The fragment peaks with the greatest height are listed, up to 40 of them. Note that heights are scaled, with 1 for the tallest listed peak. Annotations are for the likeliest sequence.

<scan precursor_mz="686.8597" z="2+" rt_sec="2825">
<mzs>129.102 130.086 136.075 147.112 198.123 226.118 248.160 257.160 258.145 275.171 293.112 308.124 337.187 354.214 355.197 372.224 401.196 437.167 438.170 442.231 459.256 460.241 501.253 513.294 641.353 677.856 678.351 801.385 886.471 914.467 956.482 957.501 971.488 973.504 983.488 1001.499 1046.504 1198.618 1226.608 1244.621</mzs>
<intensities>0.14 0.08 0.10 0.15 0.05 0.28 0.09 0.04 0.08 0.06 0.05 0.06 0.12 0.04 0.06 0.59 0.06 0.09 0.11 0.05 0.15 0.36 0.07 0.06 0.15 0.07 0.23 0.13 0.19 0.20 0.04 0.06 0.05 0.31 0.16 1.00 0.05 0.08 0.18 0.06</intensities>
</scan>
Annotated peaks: 129.102 -> y1-H2O, 130.086 -> y1-NH3, 147.112 -> y1, 198.123 -> internal PQ-CO, 226.118 -> internal PQ, 257.160 -> y2-H2O, 258.145 -> y2-NH3, 275.171 -> y2, 354.214 -> y3-H2O, 355.197 -> y3-NH3, 372.224 -> y3, 401.196 -> b6^2+, 442.231 -> y4-NH3, 459.256 -> y4, 501.253 -> b8^2+, 513.294 -> b4, 641.353 -> b5, 677.856 -> precursor-H2O^2+, 678.351 -> precursor-NH3^2+, 801.385 -> b6, 886.471 -> a7, 914.467 -> b7, 973.504 -> a8, 983.488 -> b8-H2O, 1001.499 -> b8, 1046.504 -> y8, 1198.618 -> y10-H2O, 1226.608 -> b10
Ranked matches: {"RGIWQC[+57.0215]LSPQK": "99%"}
Formula: C60H97N19O16S
Monoisotopic mass: 1371.7081 Da
Precursor error: -2.4 ppm
Bond coverage: 8 of 10
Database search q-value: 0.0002
Source protein: RPE-retinal G protein-coupled receptor (RGR, P47804)
Residues: 274-284
Cleavage: one end was not made by the enzyme

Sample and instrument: Sample organism: Homo sapiens. Recorded for this sample: material: retinal pigment epithelium, organelle-enriched fraction; clinical group: early AMD (Minnesota Grading System stage 2). The protease here was trypsin. Data acquired on Orbitrap Fusion Lumos.